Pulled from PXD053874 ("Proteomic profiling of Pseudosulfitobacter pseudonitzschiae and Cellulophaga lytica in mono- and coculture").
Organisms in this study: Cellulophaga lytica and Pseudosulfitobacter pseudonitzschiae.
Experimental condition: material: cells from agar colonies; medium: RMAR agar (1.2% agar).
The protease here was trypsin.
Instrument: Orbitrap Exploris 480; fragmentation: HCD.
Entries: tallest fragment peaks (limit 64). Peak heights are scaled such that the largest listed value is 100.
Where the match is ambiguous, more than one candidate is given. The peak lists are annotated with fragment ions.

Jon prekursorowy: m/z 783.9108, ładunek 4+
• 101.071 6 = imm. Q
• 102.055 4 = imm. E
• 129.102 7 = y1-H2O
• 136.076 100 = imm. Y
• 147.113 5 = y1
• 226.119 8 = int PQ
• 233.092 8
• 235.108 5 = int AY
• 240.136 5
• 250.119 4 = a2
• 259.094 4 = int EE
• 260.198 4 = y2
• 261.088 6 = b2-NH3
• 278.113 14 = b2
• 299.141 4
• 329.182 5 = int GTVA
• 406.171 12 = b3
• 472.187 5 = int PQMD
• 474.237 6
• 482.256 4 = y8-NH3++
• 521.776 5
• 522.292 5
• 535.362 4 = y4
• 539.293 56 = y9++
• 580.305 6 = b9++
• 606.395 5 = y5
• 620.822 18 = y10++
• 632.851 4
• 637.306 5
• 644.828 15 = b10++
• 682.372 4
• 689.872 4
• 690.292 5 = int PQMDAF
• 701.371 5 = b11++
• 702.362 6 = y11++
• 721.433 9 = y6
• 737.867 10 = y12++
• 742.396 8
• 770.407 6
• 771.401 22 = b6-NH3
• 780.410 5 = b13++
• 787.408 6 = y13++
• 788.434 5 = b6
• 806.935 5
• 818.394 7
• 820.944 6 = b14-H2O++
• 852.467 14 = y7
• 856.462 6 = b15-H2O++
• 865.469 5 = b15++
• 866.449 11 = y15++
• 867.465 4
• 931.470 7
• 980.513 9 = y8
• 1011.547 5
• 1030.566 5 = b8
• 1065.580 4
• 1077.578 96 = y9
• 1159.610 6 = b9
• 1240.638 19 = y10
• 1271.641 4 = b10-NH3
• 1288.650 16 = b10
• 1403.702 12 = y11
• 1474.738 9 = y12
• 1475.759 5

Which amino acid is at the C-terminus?
Lysine, symbol K.

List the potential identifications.
YNQLLRIEEELGTVAYYPQMDAFKIK
Confidence in the match: confident, 99%
Alternative assignments: none in contention